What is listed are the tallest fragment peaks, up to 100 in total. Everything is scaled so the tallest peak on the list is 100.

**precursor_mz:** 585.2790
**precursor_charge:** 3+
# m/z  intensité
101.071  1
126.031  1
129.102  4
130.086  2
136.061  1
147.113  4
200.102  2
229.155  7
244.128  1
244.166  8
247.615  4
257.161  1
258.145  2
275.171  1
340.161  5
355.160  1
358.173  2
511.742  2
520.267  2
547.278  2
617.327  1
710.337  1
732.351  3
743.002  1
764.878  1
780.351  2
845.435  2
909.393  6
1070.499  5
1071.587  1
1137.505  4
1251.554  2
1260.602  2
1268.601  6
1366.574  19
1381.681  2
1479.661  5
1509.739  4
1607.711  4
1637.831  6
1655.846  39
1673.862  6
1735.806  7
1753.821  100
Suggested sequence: RRT[+79.9663]TGGAEIDNDLQK
Conf.: very likely
Close rivals: RRTT[+79.9663]GGAEIDNDLQK - long shot
The doubt is over which residue is modified.
Monoisotopic mass: 1752.8156 Da | Matched intensity: 65% | Observed mass: 1752.815 Da
Assignments, assuming the first: 101.071: immonium Q | 129.102: y1-H2O | 130.086: y1-NH3 | 147.113: y1 | 247.615: b3 2+ | 257.161: y2-H2O | 258.145: y2-NH3 | 275.171: y2 | 355.160: b6 2+ | 511.742: b9 2+ | 520.267: b10-H3PO4 2+ | 617.327: y5 | 732.351: y6 | 780.351: b7 | 845.435: y7 | 909.393: b8 | 1137.505: b10 | 1251.554: b11 | 1260.602: y12 | 1268.601: b12-H3PO4 | 1366.574: b12 | 1381.681: b13-H3PO4 | 1479.661: b13 | 1509.739: b14-H3PO4 | 1607.711: b14 | 1753.821: precursor

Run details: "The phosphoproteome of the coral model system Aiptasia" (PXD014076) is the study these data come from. Organism of origin: Exaiptasia diaphana. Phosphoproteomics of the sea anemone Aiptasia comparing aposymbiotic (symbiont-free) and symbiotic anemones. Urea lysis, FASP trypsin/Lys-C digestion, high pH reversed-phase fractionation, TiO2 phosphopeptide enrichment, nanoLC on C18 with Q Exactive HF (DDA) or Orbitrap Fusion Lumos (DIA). Recorded for this sample: material: whole anemones; extract: TiO2 phosphopeptide enrichment after high pH fractionation. Enzyme: trypsin. Fragment peaks have been charge-reduced to 1+ wherever their charge could be determined.